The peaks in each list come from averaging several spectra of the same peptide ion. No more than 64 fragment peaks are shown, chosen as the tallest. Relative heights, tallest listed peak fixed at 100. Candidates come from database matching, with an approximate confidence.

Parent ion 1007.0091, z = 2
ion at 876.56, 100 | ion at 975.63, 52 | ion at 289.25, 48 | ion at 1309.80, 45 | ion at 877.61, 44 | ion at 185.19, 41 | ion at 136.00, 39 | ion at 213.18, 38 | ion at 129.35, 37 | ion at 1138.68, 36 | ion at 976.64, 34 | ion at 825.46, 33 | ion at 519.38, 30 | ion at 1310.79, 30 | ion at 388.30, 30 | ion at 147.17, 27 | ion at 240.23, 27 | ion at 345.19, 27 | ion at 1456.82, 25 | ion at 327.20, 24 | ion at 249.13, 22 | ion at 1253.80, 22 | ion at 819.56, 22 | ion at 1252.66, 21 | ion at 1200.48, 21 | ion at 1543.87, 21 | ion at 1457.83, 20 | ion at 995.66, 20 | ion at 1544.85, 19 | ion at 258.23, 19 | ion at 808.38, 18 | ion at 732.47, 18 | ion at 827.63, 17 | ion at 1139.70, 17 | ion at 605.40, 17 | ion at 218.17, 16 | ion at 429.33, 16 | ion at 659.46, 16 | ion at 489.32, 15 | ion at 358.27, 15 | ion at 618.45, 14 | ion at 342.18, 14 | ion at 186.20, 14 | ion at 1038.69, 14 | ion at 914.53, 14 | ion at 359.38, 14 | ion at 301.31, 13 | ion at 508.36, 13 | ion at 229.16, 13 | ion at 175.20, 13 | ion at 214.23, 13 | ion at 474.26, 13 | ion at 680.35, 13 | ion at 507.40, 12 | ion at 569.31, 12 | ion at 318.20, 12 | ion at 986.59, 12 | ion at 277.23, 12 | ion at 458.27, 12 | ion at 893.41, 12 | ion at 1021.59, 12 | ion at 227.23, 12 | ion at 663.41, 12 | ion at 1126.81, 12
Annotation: 136.00 [Y immonium], 147.17 [y1], 185.19 [a2], 213.18 [b2], 218.17 [y2], 289.25 [y3], 342.18 [b3], 388.30 [y4], 519.38 [y5], 618.45 [y6], 732.47 [y7], 819.56 [y8], 827.63 [y16-18^2+], 876.56 [y9], 877.61 [y9 M+1], 975.63 [y10], 976.64 [y10 M+1], 1021.59 [b9-17], 1038.69 [b9], 1138.68 [y11], 1139.70 [y11 M+1], 1252.66 [y12], 1309.80 [y13], 1310.79 [y13 M+1], 1456.82 [y14], 1457.83 [y14 M+1], 1543.87 [y15], 1544.85 [y15 M+1]
Potential peptides:
  LVEQSFGNYVGSNVMVAAK, probability 99%
Calculated mass: 2012.0037 Da; Backbone bonds with an ion: 17 of 18; Order not shown by the fragments: L1-V2

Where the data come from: In terms of species, the sample is from Zea mays. Fragmentation mode: HCD. MS2 resolution: low (0.5 m/z tolerance).